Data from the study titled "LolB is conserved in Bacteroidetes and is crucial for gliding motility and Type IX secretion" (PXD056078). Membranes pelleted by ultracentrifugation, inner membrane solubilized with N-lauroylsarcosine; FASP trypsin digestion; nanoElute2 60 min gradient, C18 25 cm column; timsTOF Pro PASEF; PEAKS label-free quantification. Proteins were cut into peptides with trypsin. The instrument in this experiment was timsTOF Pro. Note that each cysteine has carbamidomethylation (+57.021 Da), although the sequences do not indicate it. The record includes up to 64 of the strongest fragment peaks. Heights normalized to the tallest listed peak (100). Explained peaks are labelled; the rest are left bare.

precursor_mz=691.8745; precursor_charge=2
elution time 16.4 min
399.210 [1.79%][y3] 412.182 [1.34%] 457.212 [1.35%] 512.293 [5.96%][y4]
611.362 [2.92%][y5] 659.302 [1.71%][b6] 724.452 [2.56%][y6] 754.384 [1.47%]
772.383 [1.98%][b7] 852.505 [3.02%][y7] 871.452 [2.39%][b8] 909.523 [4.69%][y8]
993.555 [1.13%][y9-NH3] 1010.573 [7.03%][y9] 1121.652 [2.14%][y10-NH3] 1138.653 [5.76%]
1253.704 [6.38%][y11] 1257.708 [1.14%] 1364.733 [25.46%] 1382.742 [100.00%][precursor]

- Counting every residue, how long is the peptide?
  Residues: 12.

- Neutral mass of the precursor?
  A neutral mass of 1381.734 Da follows from (m/z − 1.00728) × 2.

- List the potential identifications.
  EDKTGQLVLSHR
Assignment confidence: confident, 99%
Alternatives: nothing close

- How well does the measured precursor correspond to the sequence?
  m/z calculated: 691.8730. Resulting error: +2.2 ppm.

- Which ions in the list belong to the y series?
  y3, y4, y5, y6, y7, y8, y9 and y11.